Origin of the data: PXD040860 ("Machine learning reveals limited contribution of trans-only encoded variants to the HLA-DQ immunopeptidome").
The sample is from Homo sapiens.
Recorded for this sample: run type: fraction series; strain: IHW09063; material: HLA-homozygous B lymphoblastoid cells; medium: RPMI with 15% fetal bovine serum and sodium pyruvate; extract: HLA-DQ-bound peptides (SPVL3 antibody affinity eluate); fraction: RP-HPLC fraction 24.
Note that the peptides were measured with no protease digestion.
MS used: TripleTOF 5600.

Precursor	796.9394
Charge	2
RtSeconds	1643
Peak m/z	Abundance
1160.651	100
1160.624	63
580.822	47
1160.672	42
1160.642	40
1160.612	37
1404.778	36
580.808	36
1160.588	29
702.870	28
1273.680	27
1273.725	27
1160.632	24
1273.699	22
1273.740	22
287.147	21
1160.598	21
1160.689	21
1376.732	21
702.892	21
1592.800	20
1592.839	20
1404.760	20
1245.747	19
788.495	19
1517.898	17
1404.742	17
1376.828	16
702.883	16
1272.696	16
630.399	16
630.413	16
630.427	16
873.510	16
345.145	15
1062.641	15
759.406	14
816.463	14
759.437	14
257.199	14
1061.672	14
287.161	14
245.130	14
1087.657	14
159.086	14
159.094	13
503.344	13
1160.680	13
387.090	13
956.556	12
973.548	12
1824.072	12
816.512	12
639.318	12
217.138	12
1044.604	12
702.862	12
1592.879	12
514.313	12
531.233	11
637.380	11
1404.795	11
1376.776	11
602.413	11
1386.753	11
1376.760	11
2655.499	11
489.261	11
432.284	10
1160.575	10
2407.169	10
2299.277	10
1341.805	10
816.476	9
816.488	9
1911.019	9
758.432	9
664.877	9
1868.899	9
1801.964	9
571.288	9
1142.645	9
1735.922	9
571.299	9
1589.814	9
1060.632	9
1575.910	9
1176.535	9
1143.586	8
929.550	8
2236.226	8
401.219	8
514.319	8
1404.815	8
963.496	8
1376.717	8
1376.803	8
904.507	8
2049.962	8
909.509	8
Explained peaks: 963.496 [y9], 432.284 [b3], 630.413 [b5], 816.488 [b6], 873.510 [b7], 1160.624 [b10], 580.808 [b10(2+)], 1273.699 [b11], 637.380 [b11(2+)], 1404.742 [b12], 702.870 [b12(2+)], 759.406 [b13(2+)], 1272.696 [y12-NH3], 287.147 [b2-NH3], 514.313 [b4-NH3], 956.556 [b8-H2O], 1142.645 [b10-H2O], 1143.586 [b10-NH3], 1386.753 [b12-H2O], 602.413 [a5], 788.495 [a6], 1376.760 [a12], 1592.879 [precursor], 345.145 [int. GTAD], 159.094 [immonium W]
Candidate peptides:
- FRKVVWGTADIMIG (99%)
Formula: C74H117N19O18S | Calculated monoisotopic mass: 1591.8545 Da | Intensity explained: 26% | Cleavages seen: 8 of 13 | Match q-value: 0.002 | Protein match: Matrilysin (MMP7, P09237) | Residues: 144-157 | Precursor neutral mass: 1591.864 Da